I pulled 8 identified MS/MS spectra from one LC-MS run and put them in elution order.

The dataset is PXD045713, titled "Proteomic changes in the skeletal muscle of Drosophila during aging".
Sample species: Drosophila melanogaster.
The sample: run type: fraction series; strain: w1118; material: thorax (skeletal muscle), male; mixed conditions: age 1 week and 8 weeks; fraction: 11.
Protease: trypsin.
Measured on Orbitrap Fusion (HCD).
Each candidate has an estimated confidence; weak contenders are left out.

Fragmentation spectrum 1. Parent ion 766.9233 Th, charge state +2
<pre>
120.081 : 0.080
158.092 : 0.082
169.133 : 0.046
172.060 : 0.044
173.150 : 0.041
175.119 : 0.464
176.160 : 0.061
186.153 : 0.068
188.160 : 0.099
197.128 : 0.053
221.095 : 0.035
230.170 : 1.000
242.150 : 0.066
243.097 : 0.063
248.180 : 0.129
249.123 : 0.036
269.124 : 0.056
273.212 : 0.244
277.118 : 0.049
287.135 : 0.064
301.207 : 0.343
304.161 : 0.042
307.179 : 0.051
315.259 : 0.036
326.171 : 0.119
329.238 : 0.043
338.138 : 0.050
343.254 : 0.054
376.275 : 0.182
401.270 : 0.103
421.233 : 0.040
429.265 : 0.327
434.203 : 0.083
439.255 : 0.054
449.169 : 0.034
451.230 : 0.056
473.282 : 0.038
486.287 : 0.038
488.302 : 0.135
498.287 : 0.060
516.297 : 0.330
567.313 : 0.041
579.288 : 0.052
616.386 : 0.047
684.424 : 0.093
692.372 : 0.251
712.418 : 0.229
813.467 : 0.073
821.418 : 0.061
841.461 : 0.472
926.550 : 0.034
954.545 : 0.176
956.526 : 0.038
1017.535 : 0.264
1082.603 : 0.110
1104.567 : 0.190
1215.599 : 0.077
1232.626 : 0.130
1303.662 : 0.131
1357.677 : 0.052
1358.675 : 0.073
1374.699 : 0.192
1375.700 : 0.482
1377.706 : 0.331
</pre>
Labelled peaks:
120.081: imm F
158.092: y1-NH3
169.133: int. PV-CO
175.119: y1
197.128: int. PV
230.170: intact tag
242.150: int. LQ
249.123: int. FE-CO
273.212: a1
277.118: int. FE
287.135: y2-NH3
301.207: b1
304.161: y2
326.171: int. PVE
401.270: a2
429.265: b2
434.203: y3-NH3
439.255: int. PVEL
451.230: y3
488.302: a3
498.287: b3-H2O
516.297: b3
567.313: int. PVELQ
579.288: y4
684.424: a5
692.372: y5
712.418: b5
813.467: a6
821.418: y6
841.461: b6
926.550: a7
954.545: b7
1017.535: y8
1082.603: b8
1104.567: y9
1215.599: y10-NH3
1232.626: y10
Candidate peptides:
1. (+229.16)-AQSPVELQFER, probability 90%
Stretches of unproven order: P4-V5

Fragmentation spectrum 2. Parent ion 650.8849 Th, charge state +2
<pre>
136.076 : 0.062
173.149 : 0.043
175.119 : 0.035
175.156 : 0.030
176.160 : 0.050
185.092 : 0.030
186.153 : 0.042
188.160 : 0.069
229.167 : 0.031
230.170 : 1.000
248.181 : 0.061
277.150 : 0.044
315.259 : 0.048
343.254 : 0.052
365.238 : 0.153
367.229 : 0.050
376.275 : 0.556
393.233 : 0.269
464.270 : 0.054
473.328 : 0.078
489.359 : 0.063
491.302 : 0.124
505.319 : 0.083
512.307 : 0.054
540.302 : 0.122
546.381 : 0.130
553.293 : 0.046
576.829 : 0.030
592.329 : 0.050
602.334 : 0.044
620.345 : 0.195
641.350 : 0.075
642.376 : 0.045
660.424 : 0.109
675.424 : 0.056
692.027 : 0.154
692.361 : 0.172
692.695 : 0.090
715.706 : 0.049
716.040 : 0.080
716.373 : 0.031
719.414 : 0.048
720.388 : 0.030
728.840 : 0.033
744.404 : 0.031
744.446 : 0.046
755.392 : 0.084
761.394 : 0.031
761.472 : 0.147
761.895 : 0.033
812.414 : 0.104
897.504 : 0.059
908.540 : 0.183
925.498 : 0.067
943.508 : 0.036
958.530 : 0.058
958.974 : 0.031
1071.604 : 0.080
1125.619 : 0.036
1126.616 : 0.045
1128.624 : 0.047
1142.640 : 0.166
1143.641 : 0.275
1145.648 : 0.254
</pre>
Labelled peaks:
136.076: imm Y
230.170: intact tag
365.238: a1
376.275: y1
393.233: b1
489.359: y2
512.307: a2
540.302: b2
546.381: y3
641.350: b3
642.376: precursor-NH3 2+
660.424: y4
744.446: y5-NH3
755.392: b4
761.472: y5
812.414: b5
897.504: a6
908.540: y6
925.498: b6
Candidate peptides:
1. (+229.16)-YFTNGLK(+229.16), probability 99%
Protein: GPI inositol-deacylase (PGAP1, Q9W495)
Species: Drosophila melanogaster
Stretches of unproven order: none

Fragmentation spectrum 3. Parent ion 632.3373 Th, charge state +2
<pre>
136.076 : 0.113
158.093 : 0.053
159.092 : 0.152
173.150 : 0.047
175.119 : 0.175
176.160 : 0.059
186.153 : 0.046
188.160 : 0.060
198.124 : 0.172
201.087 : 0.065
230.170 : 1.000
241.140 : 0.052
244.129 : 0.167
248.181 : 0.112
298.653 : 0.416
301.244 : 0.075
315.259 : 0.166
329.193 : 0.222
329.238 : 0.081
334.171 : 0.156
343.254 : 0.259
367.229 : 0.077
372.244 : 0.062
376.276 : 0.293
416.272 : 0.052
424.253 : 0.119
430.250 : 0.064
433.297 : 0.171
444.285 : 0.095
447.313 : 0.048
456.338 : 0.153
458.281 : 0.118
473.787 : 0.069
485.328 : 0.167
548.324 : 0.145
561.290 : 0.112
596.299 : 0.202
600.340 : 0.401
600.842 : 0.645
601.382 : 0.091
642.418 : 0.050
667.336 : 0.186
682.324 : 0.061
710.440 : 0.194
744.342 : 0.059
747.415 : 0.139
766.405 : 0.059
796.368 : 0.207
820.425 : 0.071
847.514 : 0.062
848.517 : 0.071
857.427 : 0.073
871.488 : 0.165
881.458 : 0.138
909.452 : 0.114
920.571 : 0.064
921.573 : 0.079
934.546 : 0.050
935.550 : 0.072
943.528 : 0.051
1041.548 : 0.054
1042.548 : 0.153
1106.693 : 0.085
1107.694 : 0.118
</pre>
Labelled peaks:
158.093: y1-NH3
159.092: imm W
175.119: y1
230.170: intact tag
315.259: a1
329.193: y3-CH4SO
343.254: b1
456.338: b2
600.340: precursor-CH4SO 2+
642.418: b3
744.342: y6-CH4SO
857.427: y7-CH4SO
871.488: b5
Candidate peptides:
1. (+229.16)-LLWNDAM(+15.99)R, probability 90%
Stretches of unproven order: N4-D5, A6-M7

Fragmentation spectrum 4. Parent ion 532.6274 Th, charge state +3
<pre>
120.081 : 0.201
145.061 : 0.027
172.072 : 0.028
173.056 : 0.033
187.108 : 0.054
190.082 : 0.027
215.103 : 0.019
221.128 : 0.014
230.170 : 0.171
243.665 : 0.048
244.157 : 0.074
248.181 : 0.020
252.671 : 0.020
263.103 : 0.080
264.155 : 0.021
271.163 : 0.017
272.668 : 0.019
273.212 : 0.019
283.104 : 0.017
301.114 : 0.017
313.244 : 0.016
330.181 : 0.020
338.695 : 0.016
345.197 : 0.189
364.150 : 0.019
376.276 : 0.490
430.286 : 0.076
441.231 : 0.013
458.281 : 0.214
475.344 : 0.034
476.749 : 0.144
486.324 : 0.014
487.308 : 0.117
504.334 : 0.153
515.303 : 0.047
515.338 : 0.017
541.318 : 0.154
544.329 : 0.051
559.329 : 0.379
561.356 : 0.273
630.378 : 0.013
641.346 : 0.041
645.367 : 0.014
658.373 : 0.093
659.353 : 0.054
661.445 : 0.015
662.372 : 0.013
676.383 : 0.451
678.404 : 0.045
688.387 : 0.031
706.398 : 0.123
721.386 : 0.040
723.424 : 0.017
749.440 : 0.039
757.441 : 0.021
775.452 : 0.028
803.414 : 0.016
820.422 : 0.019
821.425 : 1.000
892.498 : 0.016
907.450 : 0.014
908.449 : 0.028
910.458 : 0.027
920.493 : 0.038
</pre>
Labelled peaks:
120.081: imm F
145.061: int. DG-CO
173.056: int. DG
187.108: int. DV-CO
215.103: int. DV
230.170: intact tag
244.157: y2-NH3 2+
252.671: y2 2+
263.103: int. FD
272.668: y3-NH3 2+
301.114: int. DGQ
330.181: y4-NH3 2+
338.695: y4 2+
345.197: b1
364.150: int. TFD
376.276: y1
430.286: a2
458.281: b2
486.324: y2-H2O
487.308: y2-NH3
504.334: y2
541.318: b3-H2O
544.329: y3-NH3
559.329: b3
561.356: y3
658.373: y4-H2O
659.353: y4-NH3
676.383: y4
678.404: a4
688.387: b4-H2O
706.398: b4
757.441: y5-H2O
775.452: y5
803.414: b5-H2O
821.425: b5
892.498: a6
920.493: b6
Candidate peptides:
1. (+229.16)-DITFDVDGQK(+229.16), probability 99%
Protein: Probable cytochrome P450 9f2 (Cyp9f2, Q9VG82)
Species: Drosophila melanogaster
Stretches of unproven order: none

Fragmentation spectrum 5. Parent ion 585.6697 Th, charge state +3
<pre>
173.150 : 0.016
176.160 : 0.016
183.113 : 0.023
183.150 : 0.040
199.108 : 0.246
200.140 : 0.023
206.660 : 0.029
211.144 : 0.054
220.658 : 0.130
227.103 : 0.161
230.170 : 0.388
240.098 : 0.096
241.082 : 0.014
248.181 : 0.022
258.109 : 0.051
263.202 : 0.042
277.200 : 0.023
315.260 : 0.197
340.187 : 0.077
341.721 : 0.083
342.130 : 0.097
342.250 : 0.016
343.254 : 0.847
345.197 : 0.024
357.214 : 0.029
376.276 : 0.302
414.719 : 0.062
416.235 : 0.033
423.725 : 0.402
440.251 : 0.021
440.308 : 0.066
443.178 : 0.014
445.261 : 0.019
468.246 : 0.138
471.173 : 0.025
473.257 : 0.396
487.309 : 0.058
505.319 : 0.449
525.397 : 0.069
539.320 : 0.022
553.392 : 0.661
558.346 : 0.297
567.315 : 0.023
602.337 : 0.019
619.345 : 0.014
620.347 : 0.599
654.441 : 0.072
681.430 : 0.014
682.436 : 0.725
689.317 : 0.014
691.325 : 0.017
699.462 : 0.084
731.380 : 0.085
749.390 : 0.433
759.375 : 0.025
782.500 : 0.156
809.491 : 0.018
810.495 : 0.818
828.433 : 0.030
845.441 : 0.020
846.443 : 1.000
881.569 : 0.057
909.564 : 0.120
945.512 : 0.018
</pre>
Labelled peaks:
183.150: int. PL-CO
199.108: int. PE-CO
211.144: int. PL
227.103: int. PE
230.170: intact tag
240.098: int. EQ-H2O
258.109: int. EQ
315.260: a1
340.187: int. PLE
342.130: int. PED
343.254: b1
376.276: y1
414.719: y5-H2O 2+
423.725: y5 2+
440.308: b2
468.246: int. PLEQ
471.173: int. PEDE
473.257: y6 2+
487.309: y2-H2O
505.319: y2
525.397: a3
553.392: b3
567.315: int. PLEQV
602.337: y3-H2O
620.347: y3
654.441: a4
682.436: b4
731.380: y4-H2O
749.390: y4
782.500: a5
810.495: b5
828.433: y5-H2O
846.443: y5
881.569: a6
909.564: b6
945.512: y6
Candidate peptides:
1. (+229.16)-IPLEQVPEDEK(+229.16), probability 99%
Protein: 1-Acylglycerol-3-phosphate O-acyltransferase 3, isoform E (Agpat3, D5AEK7)
Species: Drosophila melanogaster
Stretches of unproven order: none

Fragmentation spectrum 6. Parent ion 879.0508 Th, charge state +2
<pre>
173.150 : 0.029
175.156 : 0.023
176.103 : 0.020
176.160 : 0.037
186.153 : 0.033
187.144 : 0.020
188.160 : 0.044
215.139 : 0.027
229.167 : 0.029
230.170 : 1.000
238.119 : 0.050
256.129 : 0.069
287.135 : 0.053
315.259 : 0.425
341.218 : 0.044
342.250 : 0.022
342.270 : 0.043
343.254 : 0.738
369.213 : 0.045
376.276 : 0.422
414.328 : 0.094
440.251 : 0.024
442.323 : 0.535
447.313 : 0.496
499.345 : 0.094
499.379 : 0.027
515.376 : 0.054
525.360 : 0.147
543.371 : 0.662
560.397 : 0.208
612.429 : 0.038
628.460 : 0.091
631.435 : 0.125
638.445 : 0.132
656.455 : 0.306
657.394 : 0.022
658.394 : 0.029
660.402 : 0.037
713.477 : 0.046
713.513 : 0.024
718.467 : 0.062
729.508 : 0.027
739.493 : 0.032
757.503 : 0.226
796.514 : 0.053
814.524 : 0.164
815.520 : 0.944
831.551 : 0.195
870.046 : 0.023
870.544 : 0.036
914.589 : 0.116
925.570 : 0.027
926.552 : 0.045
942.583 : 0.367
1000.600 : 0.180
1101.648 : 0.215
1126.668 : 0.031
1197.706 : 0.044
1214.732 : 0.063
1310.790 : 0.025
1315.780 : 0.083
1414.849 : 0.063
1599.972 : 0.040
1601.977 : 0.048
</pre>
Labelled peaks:
187.144: int. TI-CO
215.139: int. TI
230.170: intact tag
238.119: int. PSA-H2O
256.129: int. PSA
287.135: int. TGQ
315.259: a1
343.254: b1
369.213: int. PSAI
376.276: y1
414.328: a2
440.251: int. PSAIA
442.323: b2
447.313: y2
515.376: a3
525.360: b3-H2O
543.371: b3
560.397: y3
628.460: a4
631.435: y4
638.445: b4-H2O
656.455: b4
658.394: y11 2+
718.467: y5
729.508: a5
739.493: b5-H2O
757.503: b5
796.514: b6-H2O
814.524: b6
815.520: y6
870.046: precursor-H2O 2+
870.544: precursor-NH3 2+
914.589: a7
926.552: y7-NH3
942.583: b7
1000.600: y8
1101.648: y9
1126.668: b9
1197.706: b10
1214.732: y10
1310.790: b11
1315.780: y11
1414.849: y12
Candidate peptides:
1. (+229.16)-IVTITGQPSAIAK(+229.16), probability 99%
Protein: RNA-binding protein Pasilla (ps, A0A0B4KGY6)
Species: Drosophila melanogaster
Stretches of unproven order: none

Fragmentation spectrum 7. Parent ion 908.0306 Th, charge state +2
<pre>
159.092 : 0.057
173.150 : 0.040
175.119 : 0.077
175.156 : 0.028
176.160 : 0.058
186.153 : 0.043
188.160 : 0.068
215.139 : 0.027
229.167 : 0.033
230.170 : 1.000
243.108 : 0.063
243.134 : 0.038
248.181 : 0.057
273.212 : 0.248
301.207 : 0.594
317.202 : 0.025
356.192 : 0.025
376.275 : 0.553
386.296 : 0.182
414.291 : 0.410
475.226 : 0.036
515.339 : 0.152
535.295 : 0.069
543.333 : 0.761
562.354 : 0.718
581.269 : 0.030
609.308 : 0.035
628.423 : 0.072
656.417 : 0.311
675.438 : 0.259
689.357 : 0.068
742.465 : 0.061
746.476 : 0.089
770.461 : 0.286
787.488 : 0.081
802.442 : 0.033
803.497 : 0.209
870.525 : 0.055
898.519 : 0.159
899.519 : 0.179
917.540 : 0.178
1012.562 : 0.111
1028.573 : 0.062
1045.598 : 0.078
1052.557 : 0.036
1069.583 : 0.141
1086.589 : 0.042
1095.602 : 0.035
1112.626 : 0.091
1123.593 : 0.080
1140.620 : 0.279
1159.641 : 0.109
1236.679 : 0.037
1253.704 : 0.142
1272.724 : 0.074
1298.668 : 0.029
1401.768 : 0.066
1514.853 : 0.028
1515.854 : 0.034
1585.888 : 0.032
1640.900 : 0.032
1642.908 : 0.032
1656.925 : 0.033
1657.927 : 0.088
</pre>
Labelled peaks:
159.092: imm W
215.139: int. IE-CO
230.170: intact tag
243.108: int. NQ
243.134: int. IE
273.212: a1
301.207: b1
356.192: int. LNQ
376.275: y1
386.296: a2
414.291: b2
515.339: a3
543.333: b3
562.354: y2
628.423: a4
656.417: b4
675.438: y3
742.465: a5
746.476: y4
770.461: b5
803.497: y5
870.525: a6
898.519: b6
899.519: precursor-NH3 2+
917.540: y6
1012.562: b7
1028.573: y7-NH3
1045.598: y7
1052.557: b8-NH3
1069.583: b8
1112.626: a9
1123.593: b9-NH3
1140.620: b9
1159.641: y8
1236.679: b10-NH3
1253.704: b10
1272.724: y9
1401.768: y10
1514.853: y11
1515.854: y11 M+1
Candidate peptides:
1. (+229.16)-AIELNQNGAIWK(+229.16), probability 99%
Stretches of unproven order: none

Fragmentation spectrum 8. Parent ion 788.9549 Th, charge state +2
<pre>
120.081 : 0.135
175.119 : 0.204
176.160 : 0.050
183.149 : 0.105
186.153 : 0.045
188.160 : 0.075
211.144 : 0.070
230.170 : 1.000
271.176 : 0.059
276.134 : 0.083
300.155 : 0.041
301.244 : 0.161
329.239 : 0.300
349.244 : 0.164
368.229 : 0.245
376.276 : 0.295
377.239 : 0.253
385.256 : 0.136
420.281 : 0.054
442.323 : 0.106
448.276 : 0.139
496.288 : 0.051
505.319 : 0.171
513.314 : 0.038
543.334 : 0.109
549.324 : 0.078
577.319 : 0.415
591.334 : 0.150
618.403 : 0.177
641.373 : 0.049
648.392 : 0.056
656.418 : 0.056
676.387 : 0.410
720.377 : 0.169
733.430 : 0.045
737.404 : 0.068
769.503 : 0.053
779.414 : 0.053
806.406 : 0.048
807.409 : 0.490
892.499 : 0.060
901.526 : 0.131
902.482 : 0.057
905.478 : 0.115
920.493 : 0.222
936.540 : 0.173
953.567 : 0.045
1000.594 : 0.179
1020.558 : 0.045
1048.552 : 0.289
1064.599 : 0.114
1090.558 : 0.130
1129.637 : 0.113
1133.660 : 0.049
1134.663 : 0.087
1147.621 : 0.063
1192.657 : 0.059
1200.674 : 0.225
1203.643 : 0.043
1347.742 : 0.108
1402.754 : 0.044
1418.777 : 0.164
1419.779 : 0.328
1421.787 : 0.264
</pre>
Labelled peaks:
120.081: imm F
175.119: y1
230.170: intact tag
271.176: y2-NH3
300.155: int. AEV
349.244: a1
368.229: y3-NH3
377.239: b1
385.256: y3
420.281: a2
448.276: b2
496.288: y4-NH3
513.314: y4
549.324: a3
577.319: b3
641.373: y5
648.392: a4
676.387: b4
901.526: y7
936.540: b6
1000.594: y8
1064.599: b7
1129.637: y9
1192.657: b8
1200.674: y10
Candidate peptides:
1. (+229.16)-FAEVLFQQPIR, probability 99%
Stretches of unproven order: L5-F6, P9-I10